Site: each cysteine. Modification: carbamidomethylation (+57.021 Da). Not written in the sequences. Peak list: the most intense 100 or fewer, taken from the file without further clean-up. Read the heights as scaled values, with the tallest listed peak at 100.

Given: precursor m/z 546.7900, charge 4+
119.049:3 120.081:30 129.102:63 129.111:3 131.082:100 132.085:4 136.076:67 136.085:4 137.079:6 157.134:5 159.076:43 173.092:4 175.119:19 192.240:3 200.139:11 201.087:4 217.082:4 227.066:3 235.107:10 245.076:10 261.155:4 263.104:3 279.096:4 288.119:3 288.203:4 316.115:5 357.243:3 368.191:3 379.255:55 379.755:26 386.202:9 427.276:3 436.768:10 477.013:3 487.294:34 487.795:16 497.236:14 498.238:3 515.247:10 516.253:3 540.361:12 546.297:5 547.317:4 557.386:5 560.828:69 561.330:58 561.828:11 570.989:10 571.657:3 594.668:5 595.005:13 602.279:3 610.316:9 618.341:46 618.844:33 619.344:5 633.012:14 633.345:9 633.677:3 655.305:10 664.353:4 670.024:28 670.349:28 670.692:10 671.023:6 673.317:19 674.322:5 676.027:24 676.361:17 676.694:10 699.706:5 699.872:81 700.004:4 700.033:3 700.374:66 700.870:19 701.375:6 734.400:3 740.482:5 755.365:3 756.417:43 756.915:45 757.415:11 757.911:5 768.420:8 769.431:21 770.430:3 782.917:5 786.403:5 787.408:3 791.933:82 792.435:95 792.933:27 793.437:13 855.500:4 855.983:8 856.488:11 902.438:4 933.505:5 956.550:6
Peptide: SAEDAKAIYDFTDTVIRIR (99%)
Mods: none
Precursor mass error: +4.0 ppm
Bonds covered: 16 of 18
Protein match: [Pyruvate dehydrogenase (acetyl-transferring)] kinase isozyme 1, mitochondrial (PDK1, Q15118)
Location: 128-146
Protein's organism: Homo sapiens
Neutral mass: 2183.131 Da
Residues the ladder does not order: T14-V15, I16-R17
Assignments: 120.081 = F immonium | 131.082 = a2 | 132.085 = a2 13C | 136.076 = Y immonium | 137.079 = Y immonium 13C | 159.076 = b2 | 173.092 = internal-AE-CO | 175.119 = y1 | 200.139 = internal-AK | 201.087 = internal-AE | 217.082 = internal-TD | 227.066 = internal-ED-H2O | 235.107 = internal-DF-CO | 245.076 = internal-ED | 263.104 = internal-DF | 279.096 = internal-YD | 288.119 = b3 | 288.203 = y2 | 316.115 = internal-AED | 379.255 = y6^2 | 379.755 = y6^2 13C | 386.202 = internal-DAKA | 427.276 = y3-NH3 | 436.768 = y7^2 | 487.294 = y8^2 | 487.795 = y8^2 13C | 540.361 = y4-NH3 | 557.386 = y4 | 560.828 = y9^2 | 561.330 = y9^2 13C | 561.828 = y9^2 13C2 | 570.989 = y14^3 | 594.668 = y15^3 | 602.279 = b6 | 618.341 = y10^2 | 618.844 = y10^2 13C | 619.344 = y10^2 13C2 | 633.012 = y16^3 | 633.345 = y16^3 13C | 633.677 = y16^3 13C2 | 655.305 = b7-H2O | 673.317 = b7 | 674.322 = b7 13C | 676.027 = y17^3 | 676.361 = y17^3 13C | 676.694 = y17^3 13C2 | 699.706 = y18^3 | 699.872 = y11^2 | 700.374 = y11^2 13C | 700.870 = y11^2 13C2 | 701.375 = y11^2 13C3 | 740.482 = y6-NH3 | 756.417 = y12^2 | 756.915 = y12^2 13C | 757.415 = y12^2 13C2 | 757.911 = y12^2 13C3 | 786.403 = b8 | 787.408 = b8 13C | 791.933 = y13^2 | 792.435 = y13^2 13C | 792.933 = y13^2 13C2 | 793.437 = y13^2 13C3 | 855.500 = y7-NH3 | 855.983 = y14^2 | 856.488 = y14^2 13C | 956.550 = y8-NH3

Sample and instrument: Sample from Homo sapiens. Protease for the digest: trypsin. The method of fragmentation was HCD.